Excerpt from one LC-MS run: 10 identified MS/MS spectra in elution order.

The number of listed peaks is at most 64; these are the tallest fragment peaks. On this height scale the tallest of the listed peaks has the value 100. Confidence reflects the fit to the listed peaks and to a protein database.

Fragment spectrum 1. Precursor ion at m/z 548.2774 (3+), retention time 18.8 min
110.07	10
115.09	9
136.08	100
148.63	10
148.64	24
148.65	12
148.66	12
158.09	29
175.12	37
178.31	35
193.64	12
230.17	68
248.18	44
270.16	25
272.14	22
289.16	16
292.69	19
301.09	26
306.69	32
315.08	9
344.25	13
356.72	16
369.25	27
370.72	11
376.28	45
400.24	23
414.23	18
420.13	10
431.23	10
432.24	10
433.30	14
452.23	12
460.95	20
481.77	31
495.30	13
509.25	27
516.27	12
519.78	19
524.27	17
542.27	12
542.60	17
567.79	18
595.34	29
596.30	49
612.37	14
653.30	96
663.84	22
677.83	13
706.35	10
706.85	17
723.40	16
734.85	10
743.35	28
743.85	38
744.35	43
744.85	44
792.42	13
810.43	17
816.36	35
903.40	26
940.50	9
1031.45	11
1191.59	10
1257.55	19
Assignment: [TMT6plex]-RPEQSYGSGYGGR, probability 0.99
Elemental formula: C67[13C]4H108N21[15N]O23
Backbone bonds with an ion: 11 of 12
Protein's organism: Arabidopsis thaliana
Observed mass: 1641.810 Da
Fragment annotation: y1 +R at 175.12; y3 +GG at 289.16; y4 +Y at 452.23; y5 +G at 509.25; y7 +GS at 653.30; y8 +Y at 816.36; y9 +S at 903.40; y10 +Q at 1031.45; y12 +PE at 1257.55; b1²⁺ +[TMT6plex]-R at 193.64; b3 +PE at 612.37; b3²⁺ at 306.69; b4²⁺ +Q at 370.72; b5²⁺ +S at 414.23; b7²⁺ +YG at 524.27; b8²⁺ +S at 567.79; b9 +G at 1191.59; b9²⁺ at 596.30; b10²⁺ +Y at 677.83; b11²⁺ +G at 706.35; b12²⁺ +G at 734.85; y1-NH3 at 158.09; y3-NH3 at 272.14; b3-NH3 at 595.34; b4-NH3 at 723.40; b5-NH3 at 810.43; precursor-H2O³⁺ at 542.27; precursor-NH3³⁺ at 542.60; imm Y at 136.08; cleaved tag at 230.17; b11²⁺ iso1 at 706.85

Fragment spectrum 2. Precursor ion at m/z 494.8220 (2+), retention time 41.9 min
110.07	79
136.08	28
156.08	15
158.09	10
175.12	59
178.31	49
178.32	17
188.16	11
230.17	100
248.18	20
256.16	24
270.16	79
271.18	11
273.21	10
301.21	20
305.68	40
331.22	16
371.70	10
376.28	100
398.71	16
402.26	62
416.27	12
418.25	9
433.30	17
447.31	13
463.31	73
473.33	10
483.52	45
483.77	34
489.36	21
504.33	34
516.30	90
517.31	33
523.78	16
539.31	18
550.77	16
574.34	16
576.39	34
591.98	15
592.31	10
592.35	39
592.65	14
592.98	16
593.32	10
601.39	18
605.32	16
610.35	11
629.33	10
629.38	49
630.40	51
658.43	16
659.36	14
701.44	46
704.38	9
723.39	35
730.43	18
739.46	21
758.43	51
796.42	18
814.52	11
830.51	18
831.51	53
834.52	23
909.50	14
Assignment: [TMT6plex]-TSVIALR, probability 0.90
Elemental formula: C41[13C]4H82N11[15N]O12
Backbone bonds with an ion: 6 of 6
Protein's organism: Arabidopsis thaliana
Observed mass: 987.629 Da
Fragment annotation: y1 +R at 175.12; y6 at 658.43; b1 +[TMT6plex]-T at 331.22; b2 +S at 418.25; b3 +V at 517.31; b4 +I at 630.40; b5 +A at 701.44; b6 +L at 814.52; y1-NH3 at 158.09; y2-NH3 at 271.18; cleaved tag at 230.17
Likely interfering peptide: [TMT6plex]-TAHAMYSLK[TMT6plex], charge 3, m/z 493.95; its peaks: y1 at 376.28; b2 at 402.26; y2 at 489.36; b3 at 539.31; y3 at 576.39; b4 at 610.35; y4 at 739.46

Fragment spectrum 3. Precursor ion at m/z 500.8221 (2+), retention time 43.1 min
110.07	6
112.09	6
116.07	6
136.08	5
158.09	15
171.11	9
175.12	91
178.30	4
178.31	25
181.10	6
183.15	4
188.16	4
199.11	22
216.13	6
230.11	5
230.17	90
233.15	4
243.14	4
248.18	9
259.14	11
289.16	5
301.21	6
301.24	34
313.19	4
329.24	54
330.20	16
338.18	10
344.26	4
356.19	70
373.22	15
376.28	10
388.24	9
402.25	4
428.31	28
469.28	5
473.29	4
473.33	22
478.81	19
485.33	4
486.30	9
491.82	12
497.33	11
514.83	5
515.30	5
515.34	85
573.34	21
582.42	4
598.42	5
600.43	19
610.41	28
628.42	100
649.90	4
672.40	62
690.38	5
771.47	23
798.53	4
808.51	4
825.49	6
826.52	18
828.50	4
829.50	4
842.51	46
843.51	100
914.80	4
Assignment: [TMT6plex]-VVSLPTR, probability 0.95
Elemental formula: C42[13C]4H82N11[15N]O12
Backbone bonds with an ion: 5 of 6
Observed mass: 999.630 Da
Fragment annotation: y1 +R at 175.12; y3 +PT at 373.22; y4 +L at 486.30; y5 +S at 573.34; y6 +V at 672.40; b1 +[TMT6plex]-V at 329.24; b2 +V at 428.31; b3 +S at 515.34; b4 +L at 628.42; b6 +PT at 826.52; y1-NH3 at 158.09; y2-NH3 at 259.14; y3-NH3 at 356.19; y4-NH3 at 469.28; b3-H2O at 497.33; b4-H2O at 610.41; b6-H2O at 808.51; a1 at 301.24; a4 at 600.43; a6 at 798.53; precursor-H2O²⁺ at 491.82; internal-PT-CO at 171.11; internal-PT-H2O at 181.10; internal-PT at 199.11; imm R-NH3 at 112.09; cleaved tag at 230.17

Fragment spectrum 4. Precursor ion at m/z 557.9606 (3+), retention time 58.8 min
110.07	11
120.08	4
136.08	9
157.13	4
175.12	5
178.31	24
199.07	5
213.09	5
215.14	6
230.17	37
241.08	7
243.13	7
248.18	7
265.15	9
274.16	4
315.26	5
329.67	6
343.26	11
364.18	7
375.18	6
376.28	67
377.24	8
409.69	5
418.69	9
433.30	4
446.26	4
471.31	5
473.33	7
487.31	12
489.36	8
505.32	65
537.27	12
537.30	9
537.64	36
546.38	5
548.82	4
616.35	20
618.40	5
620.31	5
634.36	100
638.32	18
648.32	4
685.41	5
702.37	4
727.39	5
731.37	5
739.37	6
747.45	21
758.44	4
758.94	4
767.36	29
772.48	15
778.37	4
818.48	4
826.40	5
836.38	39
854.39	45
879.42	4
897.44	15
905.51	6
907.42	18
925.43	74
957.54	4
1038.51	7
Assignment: [TMT6plex]-FC[Carbamidomethyl]TESAIEEK[TMT6plex], probability 0.99
Elemental formula: C67[13C]8H120N14[15N]2O24S
Backbone bonds with an ion: 9 of 9
Observed mass: 1670.860 Da
Fragment annotation: y1 +K[TMT6plex] at 376.28; y2 +E at 505.32; y3 +E at 634.36; y4 +I at 747.45; y5 +A at 818.48; y6 +S at 905.51; y9²⁺ +C[Carbamidomethyl]TE at 648.32; b1 +[TMT6plex]-F at 377.24; b2 +C[Carbamidomethyl] at 537.27; b3 +T at 638.32; b4 +E at 767.36; b5 +S at 854.39; b6 +A at 925.43; b7 +I at 1038.51; y2-H2O at 487.31; y3-H2O at 616.35; b3-H2O at 620.31; b5-H2O at 836.38; b6-H2O at 907.42; a4 at 739.37; a5 at 826.40; a6 at 897.44; internal-IE-CO at 215.14; internal-IE at 243.13; imm F at 120.08; cleaved tag at 230.17

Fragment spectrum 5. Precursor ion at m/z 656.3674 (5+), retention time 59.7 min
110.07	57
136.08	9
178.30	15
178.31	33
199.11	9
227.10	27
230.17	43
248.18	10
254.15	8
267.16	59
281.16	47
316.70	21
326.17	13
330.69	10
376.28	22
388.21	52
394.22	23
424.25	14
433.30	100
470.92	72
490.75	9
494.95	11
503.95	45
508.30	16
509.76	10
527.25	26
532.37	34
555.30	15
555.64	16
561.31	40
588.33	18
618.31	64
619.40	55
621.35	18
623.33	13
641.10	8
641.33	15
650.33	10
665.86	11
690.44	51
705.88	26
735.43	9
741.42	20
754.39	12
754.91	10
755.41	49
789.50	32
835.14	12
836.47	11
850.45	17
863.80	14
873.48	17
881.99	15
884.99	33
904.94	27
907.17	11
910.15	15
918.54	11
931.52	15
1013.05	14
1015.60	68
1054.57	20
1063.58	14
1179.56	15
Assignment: [TMT6plex]-HGHVDYDK[TMT6plex]VPGVVYTHPEVASVGK[TMT6plex], probability 0.99
Elemental formula: C141[13C]12H236N35[15N]3O41
Backbone bonds with an ion: 21 of 23
Observed mass: 3276.801 Da
Fragment annotation: y1 +K[TMT6plex] at 376.28; y2 +G at 433.30; y3 +V at 532.37; y4 +S at 619.40; y5 +A at 690.44; y6 +V at 789.50; y7 +E at 918.54; y8 +P at 1015.60; y8²⁺ at 508.30; y14²⁺ at 836.47; y15²⁺ +P at 884.99; y19³⁺ at 835.14; y20³⁺ +D at 873.48; b2 +[TMT6plex]-HG at 424.25; b3 +H at 561.31; b3²⁺ at 281.16; b4²⁺ +V at 330.69; b5²⁺ +D at 388.21; b7²⁺ +YD at 527.25; b8²⁺ +K[TMT6plex] at 705.88; b8³⁺ at 470.92; b9²⁺ +V at 755.41; b9³⁺ at 503.95; b11³⁺ +PG at 555.30; b12²⁺ +V at 881.99; b12³⁺ at 588.33; b13²⁺ +V at 931.52; b13³⁺ at 621.35; b14²⁺ +Y at 1013.05; b15²⁺ +T at 1063.58; b15-H2O²⁺ at 1054.57; internal-PE-CO at 199.11; internal-PE at 227.10; internal-VPG at 254.15; internal-PEV at 326.17; internal-YDK[TMT6plex]V at 735.43; imm H at 110.07; imm Y at 136.08; cleaved tag at 230.17; b11³⁺ iso1 at 555.64

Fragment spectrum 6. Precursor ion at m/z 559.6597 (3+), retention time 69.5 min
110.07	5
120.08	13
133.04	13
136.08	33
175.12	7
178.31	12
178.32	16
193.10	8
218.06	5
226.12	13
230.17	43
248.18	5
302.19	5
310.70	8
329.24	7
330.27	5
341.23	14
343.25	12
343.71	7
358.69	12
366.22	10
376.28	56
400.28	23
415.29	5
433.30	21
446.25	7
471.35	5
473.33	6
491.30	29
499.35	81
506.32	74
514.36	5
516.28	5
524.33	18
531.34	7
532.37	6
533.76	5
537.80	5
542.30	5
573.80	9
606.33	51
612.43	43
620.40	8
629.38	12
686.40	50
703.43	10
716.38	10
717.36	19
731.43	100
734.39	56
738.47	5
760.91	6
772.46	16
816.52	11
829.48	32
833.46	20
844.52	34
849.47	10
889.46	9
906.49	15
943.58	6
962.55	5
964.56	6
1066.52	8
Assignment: [TMT6plex]-LYPQIVQDDK[TMT6plex], probability 0.99
Elemental formula: C71[13C]8H127N15[15N]2O22
Backbone bonds with an ion: 9 of 9
Protein's organism: Arabidopsis thaliana
Observed mass: 1675.957 Da
Fragment annotation: y1 +K[TMT6plex] at 376.28; y2 +D at 491.30; y3 +D at 606.33; y4 +Q at 734.39; y5 +V at 833.46; y7²⁺ +QI at 537.80; b1 +[TMT6plex]-L at 343.25; b2 +Y at 506.32; b4 +PQ at 731.43; b5 +I at 844.52; b6 +V at 943.58; y4-H2O at 716.38; y4-NH3 at 717.36; y4-H2O²⁺ at 358.69; a4 at 703.43; a5 at 816.52; internal-PQ at 226.12; imm Y at 136.08; cleaved tag at 230.17

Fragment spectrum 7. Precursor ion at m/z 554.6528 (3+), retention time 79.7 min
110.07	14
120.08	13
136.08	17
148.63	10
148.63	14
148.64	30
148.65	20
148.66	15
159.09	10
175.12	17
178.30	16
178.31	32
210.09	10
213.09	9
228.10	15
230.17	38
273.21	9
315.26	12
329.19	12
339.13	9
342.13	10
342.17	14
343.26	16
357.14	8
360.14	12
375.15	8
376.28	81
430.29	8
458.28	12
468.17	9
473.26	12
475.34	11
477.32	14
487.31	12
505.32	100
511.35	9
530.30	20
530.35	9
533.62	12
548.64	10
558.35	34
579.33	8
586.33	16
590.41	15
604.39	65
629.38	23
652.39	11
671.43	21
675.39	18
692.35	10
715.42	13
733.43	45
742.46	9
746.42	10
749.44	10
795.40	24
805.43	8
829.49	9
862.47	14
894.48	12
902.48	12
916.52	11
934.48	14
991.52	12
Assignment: [TMT6plex]-SVSTAASSLVQNLR, probability 0.90
Elemental formula: C67[13C]4H125N20[15N]O24
Backbone bonds with an ion: 7 of 13
Observed mass: 1660.937 Da
Fragment annotation: y1 +R at 175.12; y4 +QNL at 530.30; y5 +V at 629.38; y6 +L at 742.46; y7 +S at 829.49; y8 +S at 916.52; b5 at 675.39; b6 +A at 746.42; b8-H2O at 902.48; precursor-H2O³⁺ at 548.64; cleaved tag at 230.17

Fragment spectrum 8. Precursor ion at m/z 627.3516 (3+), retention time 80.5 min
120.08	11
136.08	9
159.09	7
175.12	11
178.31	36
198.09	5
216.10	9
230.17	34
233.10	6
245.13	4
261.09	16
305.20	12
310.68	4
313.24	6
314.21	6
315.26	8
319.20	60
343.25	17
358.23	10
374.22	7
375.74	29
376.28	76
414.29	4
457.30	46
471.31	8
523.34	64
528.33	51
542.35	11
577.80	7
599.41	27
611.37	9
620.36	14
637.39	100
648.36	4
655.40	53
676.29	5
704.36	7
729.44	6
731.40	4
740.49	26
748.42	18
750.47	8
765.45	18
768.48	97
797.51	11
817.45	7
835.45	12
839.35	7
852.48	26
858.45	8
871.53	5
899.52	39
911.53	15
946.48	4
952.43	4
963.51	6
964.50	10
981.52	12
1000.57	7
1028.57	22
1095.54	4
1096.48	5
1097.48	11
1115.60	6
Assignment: [TMT6plex]-LNPTLMESQNFK[TMT6plex], probability 0.99
Elemental formula: C78[13C]8H140N18[15N]2O24S
Backbone bonds with an ion: 10 of 11
Observed mass: 1879.033 Da
Fragment annotation: y1 +K[TMT6plex] at 376.28; y2 +F at 523.34; y3 +N at 637.39; y3²⁺ at 319.20; y4 +Q at 765.45; y5 +S at 852.48; y6 +E at 981.52; b1 +[TMT6plex]-L at 343.25; b2 +N at 457.30; b4 +PT at 655.40; b5 +L at 768.48; b6 +M at 899.52; b7 +E at 1028.57; b8 +S at 1115.60; y3-NH3 at 620.36; y3-NH3²⁺ at 310.68; y4-NH3 at 748.42; y5-NH3 at 835.45; y6-H2O at 963.51; y6-NH3 at 964.50; y7-NH3 at 1095.54; b5-H2O at 750.47; a1 at 315.26; a5 at 740.49; a6 at 871.53; a7 at 1000.57; internal-SQ-H2O at 198.09; internal-SQ at 216.10; internal-ME-CO at 233.10; internal-LM at 245.13; internal-ME at 261.09; imm F at 120.08; cleaved tag at 230.17

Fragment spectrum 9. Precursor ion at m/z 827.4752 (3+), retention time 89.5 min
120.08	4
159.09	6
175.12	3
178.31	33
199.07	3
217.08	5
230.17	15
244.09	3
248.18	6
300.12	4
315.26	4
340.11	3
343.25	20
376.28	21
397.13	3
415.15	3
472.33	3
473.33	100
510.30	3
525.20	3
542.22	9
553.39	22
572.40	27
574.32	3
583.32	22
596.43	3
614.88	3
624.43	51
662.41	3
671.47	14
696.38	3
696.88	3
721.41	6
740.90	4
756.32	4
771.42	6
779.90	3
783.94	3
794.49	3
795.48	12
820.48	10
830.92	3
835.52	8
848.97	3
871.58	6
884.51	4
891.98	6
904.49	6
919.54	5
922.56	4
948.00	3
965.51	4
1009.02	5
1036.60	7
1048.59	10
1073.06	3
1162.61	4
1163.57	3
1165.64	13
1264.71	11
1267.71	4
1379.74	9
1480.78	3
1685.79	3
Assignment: [TMT6plex]-LPIAPNSNEVDTESLVVPK[TMT6plex], probability 0.99
Elemental formula: C105[13C]8H188N24[15N]2O35
Backbone bonds with an ion: 15 of 18
Observed mass: 2479.404 Da
Fragment annotation: y1 +K[TMT6plex] at 376.28; y2 +P at 473.33; y3 +V at 572.40; y4 +V at 671.47; y6 +SL at 871.58; b1 +[TMT6plex]-L at 343.25; b3 +PI at 553.39; b4 +A at 624.43; b6 +PN at 835.52; b7 +S at 922.56; b8 +N at 1036.60; b9 +E at 1165.64; b10 +V at 1264.71; b11 +D at 1379.74; b12 +T at 1480.78; y12-NH3²⁺ at 771.42; a1 at 315.26; a4 at 596.43; internal-DT-H2O at 199.07; internal-DT at 217.08; internal-NE at 244.09; internal-PNSNE at 542.22; cleaved tag at 230.17

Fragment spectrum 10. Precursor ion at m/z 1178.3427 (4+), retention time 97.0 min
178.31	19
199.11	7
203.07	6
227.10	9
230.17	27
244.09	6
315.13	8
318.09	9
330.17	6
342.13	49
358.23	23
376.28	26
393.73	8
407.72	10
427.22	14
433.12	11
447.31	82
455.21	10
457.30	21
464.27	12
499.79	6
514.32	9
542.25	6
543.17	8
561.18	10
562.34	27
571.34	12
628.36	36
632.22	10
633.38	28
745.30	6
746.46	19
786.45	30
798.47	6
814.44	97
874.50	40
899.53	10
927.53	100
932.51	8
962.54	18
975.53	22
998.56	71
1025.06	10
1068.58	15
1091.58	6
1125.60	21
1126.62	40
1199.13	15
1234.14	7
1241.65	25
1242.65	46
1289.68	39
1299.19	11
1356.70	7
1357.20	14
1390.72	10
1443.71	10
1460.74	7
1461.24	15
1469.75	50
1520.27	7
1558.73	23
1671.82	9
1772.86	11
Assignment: [TMT6plex]-QVGGGWLAQDSDDLTPEDISFNSVSDK[TMT6plex]TPTESELADAK[TMT6plex], probability 0.99
Elemental formula: C195[13C]12H324N47[15N]3O74
Backbone bonds with an ion: 32 of 37
Observed mass: 4709.342 Da
Fragment annotation: y1 +K[TMT6plex] at 376.28; y2 +A at 447.31; y3 +D at 562.34; y4 +A at 633.38; y5 +L at 746.46; y7 +SE at 962.54; y8 +E at 1091.58; y10 +PT at 1289.68; y11 +T at 1390.72; y12²⁺ +K[TMT6plex] at 874.50; y14²⁺ +SD at 975.53; y15²⁺ +V at 1025.06; y16²⁺ +S at 1068.58; y17²⁺ +N at 1125.60; y18²⁺ +F at 1199.13; y19²⁺ +S at 1242.65; y20²⁺ +I at 1299.19; y21²⁺ +D at 1356.70; y23²⁺ +PE at 1469.75; y24²⁺ +T at 1520.27; b1 +[TMT6plex]-Q at 358.23; b2 +V at 457.30; b3 +G at 514.32; b4 +G at 571.34; b5 +G at 628.36; b6 +W at 814.44; b7 +L at 927.53; b8 +A at 998.56; b9 +Q at 1126.62; b10 +D at 1241.65; b12 +SD at 1443.71; b13 +D at 1558.73; b14 +L at 1671.82; b15 +T at 1772.86; y19-NH3²⁺ at 1234.14; y23-H2O²⁺ at 1460.74; y23-NH3²⁺ at 1461.24; a6 at 786.45; a7 at 899.53; internal-TP at 199.11; internal-DS at 203.07; internal-PE at 227.10; internal-QD at 244.09; internal-AQD at 315.13; internal-DSD at 318.09; internal-DLT at 330.17; internal-PED at 342.13; internal-DLTP at 427.22; internal-DSDD at 433.12; internal-PEDI at 455.21; internal-PEDIS at 542.25; cleaved tag at 230.17; y21²⁺ iso1 at 1357.20

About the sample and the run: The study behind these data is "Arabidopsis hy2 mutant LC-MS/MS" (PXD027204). Sample: Arabidopsis thaliana. Experimental condition: strain: Col-4; material: seedlings; genotype: wild type; medium: half-strength Murashige and Skoog, 1% sucrose, agar; fraction: 5. Proteins were proteolysed with trypsin. The mass spectrometer used was Orbitrap Fusion Lumos, with HCD as the fragmentation method.